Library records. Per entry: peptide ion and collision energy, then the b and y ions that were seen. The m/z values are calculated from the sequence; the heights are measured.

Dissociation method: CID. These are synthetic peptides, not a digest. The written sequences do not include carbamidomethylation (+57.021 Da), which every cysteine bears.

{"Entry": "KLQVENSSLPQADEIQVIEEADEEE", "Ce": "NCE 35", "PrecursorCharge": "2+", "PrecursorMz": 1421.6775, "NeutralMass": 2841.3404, "data": [[406.146, 1, "y3"], [469.313, 2, "b4"], [521.173, 1, "y4"], [592.210, 3, "y5"], [598.356, 3, "b5"], [648.351, 1, "b12(2+)"], [712.399, 4, "b6"], [721.252, 5, "y6"], [770.386, 1, "b14(2+)"], [799.431, 5, "b7"], [850.295, 14, "y7"], [886.463, 7, "b8"], [890.957, 1, "b16(2+)"], [940.492, 2, "b17(2+)"], [963.379, 18, "y8"], [999.547, 100, "b9"], [1061.555, 1, "b19(2+)"], [1062.447, 6, "y9"], [1096.600, 3, "b10"], [1126.076, 2, "b20(2+)"], [1161.595, 4, "b21(2+)"], [1190.506, 12, "y10"], [1219.108, 3, "b22(2+)"], [1224.658, 12, "b11"], [1283.630, 7, "b23(2+)"], [1295.695, 14, "b12"], [1303.590, 3, "y11"], [1348.151, 9, "b24(2+)"], [1410.722, 3, "b13"], [1432.633, 1, "y12"], [1539.765, 8, "b14"], [1547.660, 2, "y13"], [1618.697, 3, "y14"], [1652.849, 28, "b15"], [1746.755, 1, "y15"], [1780.908, 15, "b16"], [1843.808, 87, "y16"], [1879.976, 26, "b17"], [1956.892, 5, "y17"], [1993.060, 24, "b18"]]}

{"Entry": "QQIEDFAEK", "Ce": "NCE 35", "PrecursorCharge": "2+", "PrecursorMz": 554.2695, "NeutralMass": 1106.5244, "data": [[257.124, 4, "b2"], [276.155, 11, "y2"], [305.148, 1, "y5(2+)"], [347.193, 23, "y3"], [370.208, 2, "b3"], [426.211, 29, "y7(2+)"], [490.240, 3, "y8(2+)"], [494.261, 33, "y4"], [499.251, 4, "b4"], [609.288, 85, "y5"], [614.278, 7, "b5"], [738.330, 100, "y6"], [761.346, 2, "b6"], [832.384, 1, "b7"], [851.415, 50, "y7"], [961.426, 4, "b8"], [979.473, 3, "y8"]]}

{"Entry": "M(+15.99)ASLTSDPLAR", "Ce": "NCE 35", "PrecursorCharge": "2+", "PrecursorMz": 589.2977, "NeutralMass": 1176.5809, "data": [[175.119, 1, "y1"], [219.080, 32, "b2"], [246.156, 2, "y2"], [286.164, 1, "y5(2+)"], [306.112, 13, "b3"], [359.240, 1, "y3"], [380.203, 1, "y7(2+)"], [419.196, 9, "b4"], [456.293, 57, "y4"], [480.261, 3, "y9(2+)"], [515.780, 4, "y10(2+)"], [520.244, 18, "b5"], [571.320, 43, "y5"], [607.276, 3, "b6"], [658.352, 61, "y6"], [722.303, 24, "b7"], [759.400, 100, "y7"], [819.355, 1, "b8"], [872.484, 49, "y8"], [932.439, 2, "b9"], [959.516, 47, "y9"], [1003.477, 4, "b10"], [1030.553, 3, "y10"]]}

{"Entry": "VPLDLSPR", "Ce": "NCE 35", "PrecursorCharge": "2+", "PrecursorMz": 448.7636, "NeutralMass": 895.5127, "data": [[175.119, 1, "y1"], [197.128, 5, "b2"], [236.648, 1, "y4(2+)"], [272.172, 2, "y2"], [294.161, 1, "y5(2+)"], [310.213, 2, "b3"], [350.703, 1, "y6(2+)"], [359.204, 6, "y3"], [399.229, 100, "y7(2+)"], [425.239, 4, "b4"], [472.288, 8, "y4"], [538.324, 2, "b5"], [587.315, 15, "y5"], [625.356, 1, "b6"], [700.399, 19, "y6"], [722.408, 1, "b7"], [797.452, 5, "y7"]]}

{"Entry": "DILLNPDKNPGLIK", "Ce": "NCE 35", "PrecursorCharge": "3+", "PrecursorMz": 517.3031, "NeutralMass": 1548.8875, "data": [[147.113, 1, "y1"], [187.144, 1, "y3(2+)"], [229.118, 79, "b2"], [260.197, 1, "y2"], [264.181, 5, "y5(2+)"], [321.203, 1, "y6(2+)"], [342.202, 24, "b3"], [373.281, 1, "y3"], [385.250, 3, "y7(2+)"], [430.302, 2, "y4"], [442.764, 1, "y8(2+)"], [455.256, 10, "b8(2+)"], [455.286, 10, "b4"], [491.290, 8, "y9(2+)"], [512.277, 1, "b9(2+)"], [527.355, 11, "y5"], [548.311, 37, "y10(2+)"], [560.803, 1, "b10(2+)"], [569.329, 4, "b5"], [589.314, 1, "b11(2+)"], [604.854, 100, "y11(2+)"], [641.398, 3, "y6"], [645.856, 2, "b12(2+)"], [702.398, 4, "b13(2+)"], [769.493, 1, "y7"], [781.409, 1, "b7"], [909.504, 1, "b8"], [981.573, 1, "y9"], [1023.547, 1, "b9"], [1095.616, 1, "y10"], [1177.621, 1, "b11"]]}

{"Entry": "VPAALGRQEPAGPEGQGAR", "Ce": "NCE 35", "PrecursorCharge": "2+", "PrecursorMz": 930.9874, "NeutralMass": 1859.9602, "data": [[268.166, 1, "b3"], [303.178, 3, "y3"], [339.203, 3, "b4"], [431.236, 1, "y4"], [452.287, 4, "b5"], [470.236, 1, "y10(2+)"], [488.258, 37, "y5"], [509.308, 2, "b6"], [510.285, 1, "b10(2+)"], [574.315, 1, "b12(2+)"], [617.300, 2, "y6"], [622.841, 1, "b13(2+)"], [665.409, 12, "b7"], [676.837, 4, "y13(2+)"], [687.362, 2, "b14(2+)"], [705.348, 6, "y14(2+)"], [714.353, 8, "y7"], [715.873, 3, "b15(2+)"], [771.374, 12, "y8"], [779.902, 9, "b16(2+)"], [793.468, 9, "b8"], [797.408, 9, "y16(2+)"], [832.927, 9, "y17(2+)"], [842.411, 4, "y9"], [881.453, 4, "y18(2+)"], [922.510, 100, "b9"], [939.464, 78, "y10"], [1019.563, 3, "b10"], [1068.507, 10, "y11"], [1090.600, 10, "b11"], [1147.622, 11, "b12"], [1196.565, 9, "y12"], [1244.675, 4, "b13"], [1373.717, 48, "b14"], [1430.739, 5, "b15"], [1522.772, 1, "y15"], [1558.797, 4, "b16"], [1615.819, 1, "b17"], [1664.846, 1, "y17"], [1686.856, 11, "b18"]]}